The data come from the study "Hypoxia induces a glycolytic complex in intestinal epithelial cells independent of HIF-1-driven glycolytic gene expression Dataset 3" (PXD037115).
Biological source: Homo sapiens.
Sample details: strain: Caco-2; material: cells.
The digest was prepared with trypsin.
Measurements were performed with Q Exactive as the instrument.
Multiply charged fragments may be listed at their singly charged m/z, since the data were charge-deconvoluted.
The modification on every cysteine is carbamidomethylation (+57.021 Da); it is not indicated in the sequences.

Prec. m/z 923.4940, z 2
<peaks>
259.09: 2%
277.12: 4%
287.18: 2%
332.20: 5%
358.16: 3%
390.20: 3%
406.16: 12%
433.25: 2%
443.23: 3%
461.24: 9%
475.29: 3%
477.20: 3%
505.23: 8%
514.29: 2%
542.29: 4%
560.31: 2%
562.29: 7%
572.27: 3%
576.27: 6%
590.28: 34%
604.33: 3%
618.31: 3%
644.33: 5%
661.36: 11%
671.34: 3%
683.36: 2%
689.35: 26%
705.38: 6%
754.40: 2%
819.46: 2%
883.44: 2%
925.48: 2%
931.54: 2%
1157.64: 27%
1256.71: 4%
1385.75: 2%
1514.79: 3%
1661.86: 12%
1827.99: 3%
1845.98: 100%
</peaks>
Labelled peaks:
475.29 y4
604.33 y5
705.38 y6
931.54 y8
1157.64 y10
1256.71 y11
1385.75 y12
1514.79 y13
1661.86 y14
332.20 b3
461.24 b4
590.28 b5
689.35 b6
443.23 b4-H2O
572.27 b5-H2O
671.34 b6-H2O
433.25 a4
562.29 a5
661.36 a6
1845.98 precursor
259.09 internal-EE
277.12 internal-FE
358.16 internal-EEV
390.20 internal-LFE
406.16 internal-FEE
505.23 internal-FEEV
683.36 internal-PELLTE
Matches:
1. ALFEEVPELLTEAEKK - high
Modified residues: none
Monoisotopic mass: 1844.9771 Da
Precursor mass error: -2.0 ppm
Cleavages seen: 9 of 15
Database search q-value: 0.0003
Taxon: Homo sapiens
Observed mass: 1844.973 Da
Residues whose order the peaks leave open: A1-L2, P7-E8, A13-K16